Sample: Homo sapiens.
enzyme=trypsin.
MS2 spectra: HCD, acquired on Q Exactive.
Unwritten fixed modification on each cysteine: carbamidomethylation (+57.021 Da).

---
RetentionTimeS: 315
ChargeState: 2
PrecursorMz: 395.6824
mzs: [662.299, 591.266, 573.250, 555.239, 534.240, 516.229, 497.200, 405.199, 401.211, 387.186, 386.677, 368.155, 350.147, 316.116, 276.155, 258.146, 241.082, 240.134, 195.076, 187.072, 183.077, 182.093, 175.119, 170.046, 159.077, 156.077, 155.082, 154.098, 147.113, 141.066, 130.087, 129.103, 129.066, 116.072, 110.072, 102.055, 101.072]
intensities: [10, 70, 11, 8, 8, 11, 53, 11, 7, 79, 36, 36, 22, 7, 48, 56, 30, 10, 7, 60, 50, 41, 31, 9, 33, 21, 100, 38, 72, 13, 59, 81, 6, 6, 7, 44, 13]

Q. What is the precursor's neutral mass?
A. Multiplying (m/z − 1.00728) by 2 gives a neutral mass of 789.350 Da.

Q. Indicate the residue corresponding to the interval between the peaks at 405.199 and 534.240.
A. Here the gap is 129.041, a match for glutamate (E) with its residue mass of 129.043.

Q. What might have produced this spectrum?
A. QAGEEEK, secure, 99%

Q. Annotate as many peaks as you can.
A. 129.103 is y1-H2O, 387.186 is y3-H2O, 147.113 is y1, 591.266 is y5, 187.072 is internal-GE, 130.087 is y1-NH3, 258.146 is y2-H2O, 497.200 is b5-H2O, 183.077 is b2-NH3, 276.155 is y2, 102.055 is E immonium, 182.093 is b2-H2O, 368.155 is b4-H2O, 386.677 is precursor-H2O^2, 159.077 is internal-GE-CO, 101.072 is a1, 573.250 is y5-H2O, 516.229 is y4-H2O, 405.199 is y3, 662.299 is y6, 534.240 is y4, 316.116 is internal-GEE, 129.066 is internal-AG

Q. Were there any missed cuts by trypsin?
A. Count: 0.

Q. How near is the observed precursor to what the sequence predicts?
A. The error is -0.3 ppm, given a calculated m/z of 395.6825.

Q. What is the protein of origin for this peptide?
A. ATP-binding cassette sub-family F member 1 (ABCF1, Q8NE71), residues 51 to 57.

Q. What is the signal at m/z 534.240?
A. Ion: y4. m/z: 534.240. Corresponds to the last 4 residues (EEEK), charge 1+.